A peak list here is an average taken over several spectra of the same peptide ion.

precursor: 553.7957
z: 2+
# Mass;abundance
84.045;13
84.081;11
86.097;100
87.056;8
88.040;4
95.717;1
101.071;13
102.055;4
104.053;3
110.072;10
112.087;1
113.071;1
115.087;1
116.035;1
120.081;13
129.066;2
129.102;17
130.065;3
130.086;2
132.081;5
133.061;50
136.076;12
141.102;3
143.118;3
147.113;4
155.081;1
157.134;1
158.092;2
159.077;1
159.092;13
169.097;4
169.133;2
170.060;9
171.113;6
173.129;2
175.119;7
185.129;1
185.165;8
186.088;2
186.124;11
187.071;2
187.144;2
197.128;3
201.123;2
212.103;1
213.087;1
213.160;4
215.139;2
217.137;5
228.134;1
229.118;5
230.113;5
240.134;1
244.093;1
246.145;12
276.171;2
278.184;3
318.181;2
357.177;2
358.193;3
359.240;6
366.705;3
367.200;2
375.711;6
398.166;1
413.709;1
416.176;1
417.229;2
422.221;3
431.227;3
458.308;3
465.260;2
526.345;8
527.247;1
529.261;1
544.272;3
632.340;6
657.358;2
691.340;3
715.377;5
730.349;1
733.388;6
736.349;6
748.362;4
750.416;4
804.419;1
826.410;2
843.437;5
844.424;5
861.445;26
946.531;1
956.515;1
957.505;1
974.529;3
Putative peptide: LGFKGETQIN [0.99]
Chemical formula: C49H79N13O16; Calculated monoisotopic mass: 1105.5768 Da; Share of listed intensity explained: 62%; Bond coverage: 6 of 9
Ion assignments: imm(E-H2O) 84.045 | imm(K-NH3) 84.081 | imm(L/I) 86.097 | imm(N) 87.056 | imm(Q) 101.071 | imm(E) 102.055 | y1-NH3 116.035 | imm(F) 120.081 | y1 133.061 | a2 143.118 | GE-CO internal 159.077 | b2 171.113 | KG internal 186.124 | GE internal 187.071 | TQ-H2O internal 212.103 | y2-H2O 228.134 | y2-NH3 229.118 | TQ internal 230.113 | y2 246.145 | FK internal 276.171 | b3 318.181 | y3-NH3 357.177 | b7-H2O(2+) 358.193 | b7(2+) 367.200 | GETQ internal 416.176 | b8-H2O(2+) 422.221 | b8(2+) 431.227 | b6 632.340 | b7-H2O 715.377 | b7 733.388 | b8-H2O 843.437 | b8-NH3 844.424 | b8 861.445 | a9 946.531 | b9-H2O 956.515 | b9-NH3 957.505 | b9 974.529

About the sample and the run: The sample was taken from Escherichia coli. Precursor fragmentation: HCD.